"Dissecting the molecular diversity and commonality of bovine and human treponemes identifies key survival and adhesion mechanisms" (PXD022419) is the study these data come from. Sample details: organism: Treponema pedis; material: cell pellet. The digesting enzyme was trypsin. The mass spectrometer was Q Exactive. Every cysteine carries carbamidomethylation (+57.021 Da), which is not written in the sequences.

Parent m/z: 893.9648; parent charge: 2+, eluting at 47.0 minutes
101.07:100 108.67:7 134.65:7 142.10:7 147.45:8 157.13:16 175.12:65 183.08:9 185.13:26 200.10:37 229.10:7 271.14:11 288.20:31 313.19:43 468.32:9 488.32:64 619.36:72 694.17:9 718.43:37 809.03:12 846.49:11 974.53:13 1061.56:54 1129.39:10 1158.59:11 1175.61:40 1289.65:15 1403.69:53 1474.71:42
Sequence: LAQANNNSQQVMSLLR (high, 99%)
Mods: none
Formula: C73H127N25O25S
Monoisotopic mass: 1785.9156 Da
Mass error: -0.3 ppm
Intensity explained: 85%
Cleavages seen: 13 of 15
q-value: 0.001
Cleavage: one end was not made by the enzyme
Order not shown by the fragments: L1-A2, S13-L14
Fragment matches:
- imm(Q), 101.07
- a2, 157.13
- y1, 175.12
- b2, 185.13
- internal AQ, 200.10
- internal AQA, 271.14
- y2, 288.20
- b3, 313.19
- y4, 488.32
- y5, 619.36
- y6, 718.43
- y7, 846.49
- y8, 974.53
- y9, 1061.56
- y10-17, 1158.59
- y10, 1175.61
- y11, 1289.65
- y12, 1403.69